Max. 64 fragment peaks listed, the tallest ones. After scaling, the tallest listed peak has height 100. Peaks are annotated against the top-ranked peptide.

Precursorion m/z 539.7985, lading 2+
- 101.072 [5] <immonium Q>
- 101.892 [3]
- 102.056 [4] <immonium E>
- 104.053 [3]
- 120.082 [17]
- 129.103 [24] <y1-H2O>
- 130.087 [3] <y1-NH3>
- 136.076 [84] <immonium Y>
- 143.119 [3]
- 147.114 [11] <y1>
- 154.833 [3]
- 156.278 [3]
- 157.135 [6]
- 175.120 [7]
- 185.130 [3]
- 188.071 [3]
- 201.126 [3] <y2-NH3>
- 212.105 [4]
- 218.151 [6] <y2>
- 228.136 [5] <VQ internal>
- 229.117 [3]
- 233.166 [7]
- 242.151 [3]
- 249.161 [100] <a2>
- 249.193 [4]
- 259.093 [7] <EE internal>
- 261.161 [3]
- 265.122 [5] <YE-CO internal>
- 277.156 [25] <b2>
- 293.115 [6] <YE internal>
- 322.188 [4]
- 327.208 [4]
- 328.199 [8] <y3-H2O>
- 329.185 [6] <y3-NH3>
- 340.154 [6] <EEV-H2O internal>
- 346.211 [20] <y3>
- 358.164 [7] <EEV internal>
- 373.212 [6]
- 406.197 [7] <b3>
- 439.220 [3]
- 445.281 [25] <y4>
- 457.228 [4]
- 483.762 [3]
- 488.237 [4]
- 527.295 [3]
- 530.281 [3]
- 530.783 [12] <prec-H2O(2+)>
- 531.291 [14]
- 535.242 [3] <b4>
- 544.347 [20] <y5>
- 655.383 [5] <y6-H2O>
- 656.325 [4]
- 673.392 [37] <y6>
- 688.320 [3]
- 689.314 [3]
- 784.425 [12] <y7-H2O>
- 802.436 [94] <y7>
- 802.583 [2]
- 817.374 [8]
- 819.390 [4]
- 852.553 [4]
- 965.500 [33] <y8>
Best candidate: LYEEVVQAK, probability 99%
Mods: none
Elemental formula: C49H79N11O16
Error: +10.9 ppm
Bonds covered: 8 of 8
Order not fixed by the main ion series: none

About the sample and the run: The sample material stems from Desulfofundulus sp. TPOSR. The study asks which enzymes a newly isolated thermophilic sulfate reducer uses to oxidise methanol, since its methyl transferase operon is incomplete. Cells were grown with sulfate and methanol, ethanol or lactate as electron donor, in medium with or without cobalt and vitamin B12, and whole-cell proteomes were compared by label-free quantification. Sample details: strain: TPOSR (DSM 110707); genome: GCF_011393055.1; material: cells; treatment: methanol (20 mM) as electron donor; time: mid-exponential phase. Protease: trypsin. Setup: Orbitrap Exploris 480, HCD.